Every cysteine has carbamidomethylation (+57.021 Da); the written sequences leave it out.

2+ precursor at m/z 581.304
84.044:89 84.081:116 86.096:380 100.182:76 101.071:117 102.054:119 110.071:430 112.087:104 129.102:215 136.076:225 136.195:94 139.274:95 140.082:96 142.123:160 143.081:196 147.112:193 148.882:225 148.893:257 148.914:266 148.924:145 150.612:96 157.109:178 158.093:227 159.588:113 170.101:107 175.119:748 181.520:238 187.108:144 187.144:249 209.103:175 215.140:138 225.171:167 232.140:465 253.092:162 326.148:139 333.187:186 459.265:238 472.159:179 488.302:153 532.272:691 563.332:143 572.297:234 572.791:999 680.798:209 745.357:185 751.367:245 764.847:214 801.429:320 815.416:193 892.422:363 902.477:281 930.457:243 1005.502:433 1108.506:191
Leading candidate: RLFAPSEEGR - confident, 99%
Modified residues: none
Chemical formula: C50H80N16O16
Monoisotopic mass: 1160.5938 Da
Intensity explained: 44%
Cleavages seen: 7 of 9
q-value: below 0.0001
Organism: Toxoplasma gondii
Precursor neutral mass: 1160.593 Da
Residues the ladder does not order: P5-E7
Peak annotations: [(84.044, "imm. E-H2O"), (86.096, "imm. L/I"), (102.054, "imm. E"), (112.087, "imm. R-NH3"), (157.109, "y1-H2O"), (158.093, "y1-NH3"), (175.119, "y1"), (232.140, "y2"), (488.302, "b4"), (572.297, "precursor-H2O++"), (572.791, "precursor-NH3++"), (745.357, "y7"), (801.429, "b7"), (892.422, "y8"), (902.477, "a8"), (930.457, "b8"), (1005.502, "y9")]

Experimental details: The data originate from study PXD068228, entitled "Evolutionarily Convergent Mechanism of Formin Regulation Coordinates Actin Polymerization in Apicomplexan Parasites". The sample is from Toxoplasma gondii ME49. Experimental condition: strain: ME49; extract: in-gel tryptic digest. Proteins were proteolysed with trypsin. Instrument: Orbitrap Eclipse.